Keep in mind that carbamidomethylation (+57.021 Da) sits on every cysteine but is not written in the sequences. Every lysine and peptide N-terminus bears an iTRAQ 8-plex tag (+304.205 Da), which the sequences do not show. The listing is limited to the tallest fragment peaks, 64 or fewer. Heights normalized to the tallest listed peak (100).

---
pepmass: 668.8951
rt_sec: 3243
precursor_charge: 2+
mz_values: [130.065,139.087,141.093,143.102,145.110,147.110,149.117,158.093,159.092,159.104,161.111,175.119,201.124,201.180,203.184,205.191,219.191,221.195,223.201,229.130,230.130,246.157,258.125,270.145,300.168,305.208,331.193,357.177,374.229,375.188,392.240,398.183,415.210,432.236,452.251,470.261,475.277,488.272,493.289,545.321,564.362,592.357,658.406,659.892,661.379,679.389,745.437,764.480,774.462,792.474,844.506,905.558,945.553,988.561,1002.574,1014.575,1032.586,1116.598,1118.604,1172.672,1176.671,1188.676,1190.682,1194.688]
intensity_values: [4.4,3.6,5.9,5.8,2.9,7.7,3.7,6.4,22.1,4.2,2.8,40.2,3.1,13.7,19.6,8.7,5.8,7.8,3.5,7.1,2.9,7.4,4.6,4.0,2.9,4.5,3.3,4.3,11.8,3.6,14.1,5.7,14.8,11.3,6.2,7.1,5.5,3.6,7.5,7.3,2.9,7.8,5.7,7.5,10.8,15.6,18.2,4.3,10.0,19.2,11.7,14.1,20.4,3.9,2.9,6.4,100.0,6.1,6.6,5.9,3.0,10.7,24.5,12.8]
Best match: STVSLIWAR (high, 99%)
Mods: only the fixed ones
Formula: C54[13C]7H101N16[15N]O16
Calculated mass: 1335.7817 Da
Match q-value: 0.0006
Precursor neutral mass: 1335.776 Da
Fragment assignments:
158.093 → y1-NH3
159.092 → Imm-W
175.119 → y1
201.124 → int(TV)
229.130 → y2-NH3
230.130 → int(WA-CO)
246.157 → y2
258.125 → int(WA)
415.210 → y3-NH3
432.236 → y3
493.289 → b2
545.321 → y4
564.362 → a3
592.357 → b3
658.406 → y5
659.892 → parent-H2O++
661.379 → b4-H2O
679.389 → b4
745.437 → y6
764.480 → a5
774.462 → b5-H2O
792.474 → b5
844.506 → y7
905.558 → b6
945.553 → y8

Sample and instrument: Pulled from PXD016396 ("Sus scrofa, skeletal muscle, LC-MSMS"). The sample under study is from Sus scrofa domesticus. Digestion: trypsin. Data were collected with HCD fragmentation on Orbitrap Fusion.